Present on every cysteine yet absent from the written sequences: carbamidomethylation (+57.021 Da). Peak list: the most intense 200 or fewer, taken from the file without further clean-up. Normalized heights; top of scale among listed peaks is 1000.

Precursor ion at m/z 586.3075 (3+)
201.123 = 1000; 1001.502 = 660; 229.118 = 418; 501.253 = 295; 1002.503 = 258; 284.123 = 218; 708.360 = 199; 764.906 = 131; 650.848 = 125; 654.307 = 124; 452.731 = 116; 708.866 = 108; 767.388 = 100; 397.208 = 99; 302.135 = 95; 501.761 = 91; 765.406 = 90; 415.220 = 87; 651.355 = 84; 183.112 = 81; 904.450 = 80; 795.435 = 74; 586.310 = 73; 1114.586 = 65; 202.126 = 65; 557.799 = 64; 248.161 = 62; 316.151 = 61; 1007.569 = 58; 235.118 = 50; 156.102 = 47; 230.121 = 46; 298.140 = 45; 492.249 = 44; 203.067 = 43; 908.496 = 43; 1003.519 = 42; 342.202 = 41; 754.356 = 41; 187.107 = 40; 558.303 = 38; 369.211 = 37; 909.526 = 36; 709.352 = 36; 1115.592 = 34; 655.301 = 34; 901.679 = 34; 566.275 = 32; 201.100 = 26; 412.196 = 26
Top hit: DLLDSVLPHLYNETK (confidence 0.99)
Formula: C79H125N19O26
Monoisotopic mass: 1755.9043 Da
Matched intensity: 86%
Bond coverage: 9 of 14
Order not fixed by the main ion series: D1-L2, S5-V6, Y11-E13, T14-K15
Fragment assignments:
a2: 201.123
y8: 1001.502
b2: 229.118
y8 2+: 501.253
y8 iso1: 1002.503
DSV-H2O internal: 284.123
y12 2+: 708.360
y13 2+: 764.906
y11 2+: 650.848
y5: 654.307
y7 2+: 452.731
y12 2+ iso1: 708.866
y6: 767.388
DSV internal: 302.135
y13 2+ iso1: 765.406
LDSV internal: 415.220
y11 2+ iso1: 651.355
y7: 904.450
parent 3+: 586.310
y9: 1114.586
a2 iso1: 202.126
y9 2+: 557.799
y2: 248.161
LDS internal: 316.151
PH internal: 235.118
b2 iso1: 230.121
LDS-H2O internal: 298.140
y8-H2O 2+: 492.249
DS internal: 203.067
b3: 342.202
PHLYNE internal: 754.356
SV internal: 187.107
y9 2+ iso1: 558.303
y9 iso1: 1115.592

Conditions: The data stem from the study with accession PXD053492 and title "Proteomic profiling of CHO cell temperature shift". The biological source of the sample is Cricetulus griseus. The protein sample was treated with trypsin for digestion. Peptides were fragmented with HCD and the spectra were recorded on Orbitrap Eclipse.